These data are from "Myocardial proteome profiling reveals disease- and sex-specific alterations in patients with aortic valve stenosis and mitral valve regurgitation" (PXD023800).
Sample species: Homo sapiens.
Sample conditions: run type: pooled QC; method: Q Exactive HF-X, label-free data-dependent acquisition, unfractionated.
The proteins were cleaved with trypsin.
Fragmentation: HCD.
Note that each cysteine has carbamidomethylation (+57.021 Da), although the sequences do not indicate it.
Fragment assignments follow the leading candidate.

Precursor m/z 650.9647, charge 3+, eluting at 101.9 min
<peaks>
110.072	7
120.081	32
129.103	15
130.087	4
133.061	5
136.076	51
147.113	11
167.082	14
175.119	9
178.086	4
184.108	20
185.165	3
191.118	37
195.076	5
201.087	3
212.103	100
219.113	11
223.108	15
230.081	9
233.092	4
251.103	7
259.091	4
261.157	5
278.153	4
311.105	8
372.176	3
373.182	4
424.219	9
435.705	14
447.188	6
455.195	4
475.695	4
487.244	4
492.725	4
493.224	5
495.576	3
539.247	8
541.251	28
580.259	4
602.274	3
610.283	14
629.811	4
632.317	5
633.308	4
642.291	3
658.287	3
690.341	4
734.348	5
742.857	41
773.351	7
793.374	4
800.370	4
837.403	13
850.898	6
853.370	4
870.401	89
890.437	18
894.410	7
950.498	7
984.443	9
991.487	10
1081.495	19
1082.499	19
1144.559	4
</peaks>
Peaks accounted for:
y1 +R	175.119
y5	690.341
y6 +F	837.403
y7 +I	950.498
y9 +GH	1144.559
y10^2+ +N	629.811
y12^2+ +PE	742.857
y13^2+ +D	800.370
y14^2+ +T	850.898
y15^2+ +S	894.410
b2 +YS	251.103
y12-NH3^2+	734.348
b2-H2O	233.092
a2	223.108
imm(H)	110.072
imm(F)	120.081
imm(Y)	136.076
Putative IDs:
1. YSTDPENGHIFNCIQR	0.99
Molecular formula: C83H123N25O28S; Calculated mass: 1949.8690 Da; Intensity explained: 28%; Bonds covered: 10 of 15; Protein match: Glutathione S-transferase 3, mitochondrial (MGST3, O14880); Residues: 44-59; Precursor neutral mass: 1949.872 Da; Termini: one end was not made by the enzyme; Order not fixed by the main ion series: P5-E6, G8-H9, N12-Q15